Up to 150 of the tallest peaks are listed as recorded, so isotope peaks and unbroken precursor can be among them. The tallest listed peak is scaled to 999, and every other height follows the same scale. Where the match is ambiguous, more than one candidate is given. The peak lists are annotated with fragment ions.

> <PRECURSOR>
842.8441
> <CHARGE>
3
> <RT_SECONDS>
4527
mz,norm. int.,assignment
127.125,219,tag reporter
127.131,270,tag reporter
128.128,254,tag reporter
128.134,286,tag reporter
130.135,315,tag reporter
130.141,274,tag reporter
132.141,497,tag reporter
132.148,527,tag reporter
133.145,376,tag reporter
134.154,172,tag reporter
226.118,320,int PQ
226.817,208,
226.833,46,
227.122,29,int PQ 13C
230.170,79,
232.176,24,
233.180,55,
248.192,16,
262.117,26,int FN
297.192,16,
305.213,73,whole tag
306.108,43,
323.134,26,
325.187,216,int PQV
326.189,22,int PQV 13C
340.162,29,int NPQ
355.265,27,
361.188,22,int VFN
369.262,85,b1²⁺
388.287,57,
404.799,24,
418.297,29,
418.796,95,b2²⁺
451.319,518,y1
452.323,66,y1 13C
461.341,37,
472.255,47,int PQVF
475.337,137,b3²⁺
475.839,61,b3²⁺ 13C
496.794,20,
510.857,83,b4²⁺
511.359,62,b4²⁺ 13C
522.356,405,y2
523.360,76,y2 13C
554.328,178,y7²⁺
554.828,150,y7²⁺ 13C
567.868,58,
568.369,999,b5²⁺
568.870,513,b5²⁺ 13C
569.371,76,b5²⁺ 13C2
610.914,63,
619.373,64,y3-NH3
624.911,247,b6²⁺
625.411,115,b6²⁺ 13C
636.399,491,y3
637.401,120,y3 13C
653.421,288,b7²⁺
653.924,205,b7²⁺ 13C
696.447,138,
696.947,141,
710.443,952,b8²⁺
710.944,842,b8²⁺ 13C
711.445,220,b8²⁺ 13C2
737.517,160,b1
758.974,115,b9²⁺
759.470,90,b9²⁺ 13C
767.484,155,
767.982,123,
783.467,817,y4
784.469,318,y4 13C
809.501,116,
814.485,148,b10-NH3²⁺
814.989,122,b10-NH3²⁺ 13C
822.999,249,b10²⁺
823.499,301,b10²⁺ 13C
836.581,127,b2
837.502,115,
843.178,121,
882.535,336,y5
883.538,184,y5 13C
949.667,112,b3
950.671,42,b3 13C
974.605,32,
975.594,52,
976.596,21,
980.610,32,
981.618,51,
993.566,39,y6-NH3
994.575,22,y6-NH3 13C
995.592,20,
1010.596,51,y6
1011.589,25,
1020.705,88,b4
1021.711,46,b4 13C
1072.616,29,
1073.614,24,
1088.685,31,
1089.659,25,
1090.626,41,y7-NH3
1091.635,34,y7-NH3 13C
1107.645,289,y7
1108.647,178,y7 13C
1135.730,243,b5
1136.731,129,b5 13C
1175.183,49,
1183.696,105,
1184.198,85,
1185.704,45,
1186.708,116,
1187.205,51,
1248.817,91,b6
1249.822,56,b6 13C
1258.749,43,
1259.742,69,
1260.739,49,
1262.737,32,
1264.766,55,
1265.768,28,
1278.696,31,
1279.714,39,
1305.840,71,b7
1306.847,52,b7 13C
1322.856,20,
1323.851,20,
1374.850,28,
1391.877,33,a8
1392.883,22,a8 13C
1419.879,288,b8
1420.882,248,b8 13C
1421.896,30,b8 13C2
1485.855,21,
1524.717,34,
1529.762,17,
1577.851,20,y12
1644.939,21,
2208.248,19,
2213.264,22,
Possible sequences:
1. (+304.21)-K(+304.21)VLADIGNPQVFNAK(+304.21) | very strong, 99%
Modifications: a TMTpro tag on the N-terminus, a TMTpro tag on K1 and a TMTpro tag on K15
Calculated monoisotopic mass: 2525.5151 Da
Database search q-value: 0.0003
Organism: Bdellovibrio bacteriovorus
Observed mass: 2525.510 Da

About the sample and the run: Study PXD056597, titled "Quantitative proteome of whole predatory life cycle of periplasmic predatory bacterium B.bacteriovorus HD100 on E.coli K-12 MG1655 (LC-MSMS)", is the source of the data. Origin (species): Bdellovibrio bacteriovorus HD100. Recorded for this sample: strain: HD100 and K-12 MG1655; material: cell pellet; genotype: wild type; medium: Ca/HEPES buffer. Digestion protease: trypsin. MS used: Orbitrap Fusion Lumos.